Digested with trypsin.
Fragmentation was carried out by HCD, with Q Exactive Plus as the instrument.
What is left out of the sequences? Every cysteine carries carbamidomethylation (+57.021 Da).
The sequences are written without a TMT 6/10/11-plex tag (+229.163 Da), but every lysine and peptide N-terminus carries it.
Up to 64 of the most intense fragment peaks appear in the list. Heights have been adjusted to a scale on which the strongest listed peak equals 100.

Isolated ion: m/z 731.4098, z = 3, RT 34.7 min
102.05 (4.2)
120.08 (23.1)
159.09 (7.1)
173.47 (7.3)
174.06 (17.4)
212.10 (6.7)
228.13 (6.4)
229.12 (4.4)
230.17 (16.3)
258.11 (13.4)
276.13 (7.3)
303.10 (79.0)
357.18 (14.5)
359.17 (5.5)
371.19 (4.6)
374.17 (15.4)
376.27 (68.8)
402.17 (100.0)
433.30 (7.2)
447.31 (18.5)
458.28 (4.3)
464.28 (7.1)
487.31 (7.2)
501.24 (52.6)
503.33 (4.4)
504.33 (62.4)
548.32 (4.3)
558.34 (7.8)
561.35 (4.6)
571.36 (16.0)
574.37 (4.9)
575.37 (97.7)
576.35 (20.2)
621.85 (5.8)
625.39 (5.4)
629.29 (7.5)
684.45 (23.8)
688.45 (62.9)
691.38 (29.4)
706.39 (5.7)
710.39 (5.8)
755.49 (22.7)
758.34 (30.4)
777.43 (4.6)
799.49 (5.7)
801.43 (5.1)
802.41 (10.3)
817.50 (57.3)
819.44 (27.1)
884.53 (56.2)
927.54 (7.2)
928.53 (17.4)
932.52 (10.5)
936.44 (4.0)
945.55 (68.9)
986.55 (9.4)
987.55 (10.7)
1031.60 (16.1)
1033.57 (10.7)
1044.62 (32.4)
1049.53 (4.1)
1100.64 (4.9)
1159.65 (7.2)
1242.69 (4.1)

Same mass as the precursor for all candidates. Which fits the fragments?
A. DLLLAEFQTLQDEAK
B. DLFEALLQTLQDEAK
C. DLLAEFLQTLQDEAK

Select A (DLLLAEFQTLQDEAK). Series b and y, matched ions: 14 for A, 10 for B and 11 for C.

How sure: 99%
Annotated peaks:
376.27 y1 +K
447.31 y2 +A
576.35 y3 +E
691.38 y4 +D
819.44 y5 +Q
932.52 y6 +L
1033.57 y7 +T
458.28 b2 +DL
571.36 b3 +L
684.45 b4 +L
755.49 b5 +A
884.53 b6 +E
1031.60 b7 +F
1159.65 b8 +Q
558.34 y3-18
801.43 y5-18
802.41 y5-17
1242.69 b9-18
357.18 internal-LQD
102.05 immonium E
120.08 immonium F
230.17 whole tag